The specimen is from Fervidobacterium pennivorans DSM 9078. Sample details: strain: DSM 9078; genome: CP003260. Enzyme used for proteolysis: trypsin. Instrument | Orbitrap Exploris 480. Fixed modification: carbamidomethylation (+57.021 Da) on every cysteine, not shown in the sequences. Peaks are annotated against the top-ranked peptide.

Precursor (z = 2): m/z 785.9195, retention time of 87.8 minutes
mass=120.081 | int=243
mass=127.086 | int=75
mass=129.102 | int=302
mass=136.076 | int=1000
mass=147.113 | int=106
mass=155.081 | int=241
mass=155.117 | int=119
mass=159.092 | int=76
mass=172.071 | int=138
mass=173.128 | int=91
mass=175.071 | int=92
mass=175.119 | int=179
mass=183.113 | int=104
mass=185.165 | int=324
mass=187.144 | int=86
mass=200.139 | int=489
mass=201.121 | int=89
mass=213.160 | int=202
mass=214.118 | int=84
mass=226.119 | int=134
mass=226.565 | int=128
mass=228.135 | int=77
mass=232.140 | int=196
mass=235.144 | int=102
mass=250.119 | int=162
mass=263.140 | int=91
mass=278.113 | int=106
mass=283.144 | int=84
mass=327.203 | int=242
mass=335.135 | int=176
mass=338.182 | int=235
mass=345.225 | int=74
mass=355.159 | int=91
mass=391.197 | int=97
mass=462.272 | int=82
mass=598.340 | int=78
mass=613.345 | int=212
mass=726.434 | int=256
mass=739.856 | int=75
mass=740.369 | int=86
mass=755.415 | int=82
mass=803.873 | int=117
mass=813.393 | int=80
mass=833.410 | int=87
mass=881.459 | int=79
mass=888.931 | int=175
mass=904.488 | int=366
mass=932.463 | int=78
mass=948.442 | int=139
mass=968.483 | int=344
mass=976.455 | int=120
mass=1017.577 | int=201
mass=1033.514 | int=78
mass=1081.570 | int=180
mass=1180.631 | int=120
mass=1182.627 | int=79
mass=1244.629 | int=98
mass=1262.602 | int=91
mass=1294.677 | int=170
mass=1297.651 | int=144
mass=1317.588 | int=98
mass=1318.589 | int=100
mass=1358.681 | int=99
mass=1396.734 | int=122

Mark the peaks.
F immonium = 120.081 | Y immonium = 136.076 | y1 = 175.119 | a2 = 185.165 | b2 = 213.160 | y2 = 232.140 | b3 = 327.203 | y3 = 345.225 | int(NYL) = 391.197 | y7 = 881.459 | y8-CH4SO = 904.488 | b8-H2O = 948.442 | y8 = 968.483 | y9-CH4SO = 1017.577 | y9 = 1081.570 | y10-CH4SO = 1180.631 | y10 = 1244.629 | y11-CH4SO = 1294.677 | y11 = 1358.681 | b12 = 1396.734

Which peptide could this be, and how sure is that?
IVNYLSM(+15.99)EFLIGR, 0.99

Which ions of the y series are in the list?
y1, y2, y3, y7, y8, y9, y10 and y11.

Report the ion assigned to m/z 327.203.
Assignment for m/z 327.203: b3, i.e. the first 3 residues (IVN), charge 1+.

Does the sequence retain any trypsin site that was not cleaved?
No, none.